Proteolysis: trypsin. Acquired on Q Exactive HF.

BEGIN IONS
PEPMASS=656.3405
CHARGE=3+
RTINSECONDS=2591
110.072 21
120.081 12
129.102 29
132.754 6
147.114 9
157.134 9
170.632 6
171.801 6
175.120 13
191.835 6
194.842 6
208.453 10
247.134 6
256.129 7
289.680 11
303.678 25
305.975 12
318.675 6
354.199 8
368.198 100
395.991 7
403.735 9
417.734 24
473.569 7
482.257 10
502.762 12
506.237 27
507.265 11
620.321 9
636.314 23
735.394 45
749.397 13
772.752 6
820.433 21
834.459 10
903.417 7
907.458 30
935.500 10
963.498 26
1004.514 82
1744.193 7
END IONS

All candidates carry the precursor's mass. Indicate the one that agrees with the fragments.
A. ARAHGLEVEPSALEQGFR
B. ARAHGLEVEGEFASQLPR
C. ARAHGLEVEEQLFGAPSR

Select A (ARAHGLEVEPSALEQGFR). In terms of matched b and y ions, the counts are 16 for A, 11 for B and 11 for C.

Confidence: very strong
Annotated peaks: 175.120 y1 | 507.265 y4 | 636.314 y5 | 749.397 y6 | 820.433 y7 | 907.458 y8 | 1004.514 y9 | 502.762 y9^2 | 247.134 b5^2 | 303.678 b6^2 | 735.394 b7 | 368.198 b7^2 | 834.459 b8 | 417.734 b8^2 | 963.498 b9 | 482.257 b9^2 | 256.129 internal-PSA | 110.072 immonium H | 120.081 immonium F